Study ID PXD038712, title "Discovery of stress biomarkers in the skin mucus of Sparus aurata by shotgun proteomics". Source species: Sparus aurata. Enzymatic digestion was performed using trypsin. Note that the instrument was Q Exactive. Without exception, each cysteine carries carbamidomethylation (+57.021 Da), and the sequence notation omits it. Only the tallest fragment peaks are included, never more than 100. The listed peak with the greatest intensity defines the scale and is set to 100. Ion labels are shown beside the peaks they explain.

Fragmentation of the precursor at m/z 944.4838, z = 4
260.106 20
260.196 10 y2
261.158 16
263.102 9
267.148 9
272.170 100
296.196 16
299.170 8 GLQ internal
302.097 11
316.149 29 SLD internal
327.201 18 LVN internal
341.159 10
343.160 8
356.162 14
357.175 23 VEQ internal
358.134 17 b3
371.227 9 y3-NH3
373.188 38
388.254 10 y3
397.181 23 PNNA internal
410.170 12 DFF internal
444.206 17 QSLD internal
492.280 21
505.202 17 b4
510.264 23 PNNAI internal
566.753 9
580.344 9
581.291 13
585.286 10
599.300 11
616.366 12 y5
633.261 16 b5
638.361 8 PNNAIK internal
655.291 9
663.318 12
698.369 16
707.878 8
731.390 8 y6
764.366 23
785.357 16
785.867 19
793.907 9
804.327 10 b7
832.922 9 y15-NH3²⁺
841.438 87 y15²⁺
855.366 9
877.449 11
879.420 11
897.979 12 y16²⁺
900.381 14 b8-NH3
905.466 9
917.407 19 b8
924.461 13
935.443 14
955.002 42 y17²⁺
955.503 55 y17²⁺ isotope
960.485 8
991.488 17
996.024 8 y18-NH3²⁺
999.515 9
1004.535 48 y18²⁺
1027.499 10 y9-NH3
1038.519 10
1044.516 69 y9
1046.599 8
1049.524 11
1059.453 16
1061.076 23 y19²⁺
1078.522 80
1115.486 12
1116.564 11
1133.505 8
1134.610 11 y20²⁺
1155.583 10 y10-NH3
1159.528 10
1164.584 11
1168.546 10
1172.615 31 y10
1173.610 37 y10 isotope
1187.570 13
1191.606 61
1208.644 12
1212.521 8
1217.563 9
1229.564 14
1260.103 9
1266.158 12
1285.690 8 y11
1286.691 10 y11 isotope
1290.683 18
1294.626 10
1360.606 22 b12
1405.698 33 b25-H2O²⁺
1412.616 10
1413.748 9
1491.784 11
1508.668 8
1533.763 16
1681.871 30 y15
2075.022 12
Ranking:
* NQDFQNGLQSLDFFLVNLPNNAIKPTDDVEQIK (prob. 99%)
Elemental formula: C168H260N44O55; Error: +4.2 ppm; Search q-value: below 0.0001; Organism: Sparus aurata; Neutral mass: 3773.906 Da; Order not shown by the fragments: N1-D3, N6-G7, Q9-D12, P19-A22, P25-D27, V29-E30, I32-K33